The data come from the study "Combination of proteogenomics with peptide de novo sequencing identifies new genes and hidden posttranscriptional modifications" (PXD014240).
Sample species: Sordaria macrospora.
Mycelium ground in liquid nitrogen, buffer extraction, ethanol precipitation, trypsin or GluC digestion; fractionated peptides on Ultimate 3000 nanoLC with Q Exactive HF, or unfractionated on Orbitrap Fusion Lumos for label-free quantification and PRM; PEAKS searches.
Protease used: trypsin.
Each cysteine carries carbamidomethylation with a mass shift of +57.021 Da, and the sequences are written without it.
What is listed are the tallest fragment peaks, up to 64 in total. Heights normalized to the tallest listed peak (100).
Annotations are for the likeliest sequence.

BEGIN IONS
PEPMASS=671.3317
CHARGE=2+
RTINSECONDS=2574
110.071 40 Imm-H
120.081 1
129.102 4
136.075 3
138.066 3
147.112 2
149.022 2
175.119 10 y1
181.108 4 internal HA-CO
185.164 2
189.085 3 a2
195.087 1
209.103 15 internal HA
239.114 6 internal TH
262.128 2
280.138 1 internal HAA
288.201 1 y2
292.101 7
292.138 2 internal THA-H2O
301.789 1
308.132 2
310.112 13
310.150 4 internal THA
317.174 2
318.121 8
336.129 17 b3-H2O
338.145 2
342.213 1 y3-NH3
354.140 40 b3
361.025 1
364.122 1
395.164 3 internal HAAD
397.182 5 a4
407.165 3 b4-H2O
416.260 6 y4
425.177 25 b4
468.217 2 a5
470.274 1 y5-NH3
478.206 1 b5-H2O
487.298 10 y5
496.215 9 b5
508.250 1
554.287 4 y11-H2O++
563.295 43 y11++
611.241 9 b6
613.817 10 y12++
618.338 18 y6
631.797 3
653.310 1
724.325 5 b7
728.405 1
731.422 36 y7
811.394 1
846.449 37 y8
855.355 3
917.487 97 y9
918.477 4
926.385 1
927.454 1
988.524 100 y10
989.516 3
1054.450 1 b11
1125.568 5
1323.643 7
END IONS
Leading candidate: DTHAADLMAGALR
Probability: 99%
Modified residues: none
Elemental formula: C55H92N18O19S
Monoisotopic mass: 1340.6507 Da
Explained intensity: 87%
Backbone bonds with an ion: 11 of 12
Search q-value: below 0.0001
From protein: acetyl-CoA C-acyltransferase (SMACR_03432, A0A8S8ZM99)
Residues: 54-66
Taxon: Sordaria macrospora
Measured neutral mass: 1340.649 Da
Residues whose order the peaks leave open: G10-A11